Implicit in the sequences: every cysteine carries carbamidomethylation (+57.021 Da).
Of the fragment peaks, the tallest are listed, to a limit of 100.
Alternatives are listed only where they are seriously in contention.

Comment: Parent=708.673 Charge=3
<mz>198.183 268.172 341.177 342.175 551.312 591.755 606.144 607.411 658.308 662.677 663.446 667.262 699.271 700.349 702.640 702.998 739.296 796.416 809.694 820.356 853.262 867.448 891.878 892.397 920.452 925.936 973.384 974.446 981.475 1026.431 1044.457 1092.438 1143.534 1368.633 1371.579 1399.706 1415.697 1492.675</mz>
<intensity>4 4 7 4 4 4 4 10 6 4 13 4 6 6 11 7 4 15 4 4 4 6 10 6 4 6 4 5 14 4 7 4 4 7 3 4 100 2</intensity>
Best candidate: KREEDEEGAVNAAHQGEVR
Assignment confidence: very likely, 90%
Modifications: none; Explained intensity: 23%; Backbone bonds with an ion: 5 of 18; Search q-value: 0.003; Residues whose order the peaks leave open: K1-D5, E6-A9, A13-R19
Peaks accounted for: y7 796.42 | y8 867.45 | y9 981.48 | b5 658.31 | b9 1044.46 | b10 1143.53 | b2-NH3 268.17 | b9-H2O 1026.43 | parent-NH3+++ 703.00 | internal GAVN 342.18

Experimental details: Protein cleavage by trypsin. Note that the instrument was TripleTOF 5600.